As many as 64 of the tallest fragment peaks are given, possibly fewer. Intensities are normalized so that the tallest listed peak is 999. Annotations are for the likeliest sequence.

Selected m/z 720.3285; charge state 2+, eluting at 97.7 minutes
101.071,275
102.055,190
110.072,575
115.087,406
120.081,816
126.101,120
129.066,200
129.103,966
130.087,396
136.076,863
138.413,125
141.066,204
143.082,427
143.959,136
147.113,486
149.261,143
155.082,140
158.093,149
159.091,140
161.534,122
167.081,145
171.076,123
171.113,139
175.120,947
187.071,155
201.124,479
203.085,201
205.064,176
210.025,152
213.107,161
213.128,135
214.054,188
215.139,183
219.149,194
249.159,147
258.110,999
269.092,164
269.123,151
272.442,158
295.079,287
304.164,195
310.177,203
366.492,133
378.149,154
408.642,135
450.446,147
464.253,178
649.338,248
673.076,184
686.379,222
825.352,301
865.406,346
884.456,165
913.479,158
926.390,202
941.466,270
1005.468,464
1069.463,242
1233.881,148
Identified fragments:
175.120	y1+ +R
304.164	y2+ +E
649.338	y5+ +VM(ox)V
865.406	y7+ +DT
1069.463	y9+ +GM(ox)
143.082	b2+ +AA
258.110	b3+ +D
158.093	y1-NH3+
1005.468	y9-CH4SO+
115.087	a2+
102.055	immonium E
Leading candidate: AADLGM(ox)DTVM(ox)VER - very high, 99%
Molecular formula: C57H98N16O23S2
Monoisotopic mass: 1438.6432 Da
Precursor mass error: -0.5 ppm
Intensity explained: 28%
Bond coverage: 7 of 12
Taxon: Bordetella bronchiseptica

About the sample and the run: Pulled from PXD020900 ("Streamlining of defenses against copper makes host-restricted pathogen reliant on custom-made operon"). Biological source: Bordetella bronchiseptica. Recorded for this sample: material: cells; medium: Stainer-Scholte medium. Digestion was done with trypsin. Instrument used: Q Exactive.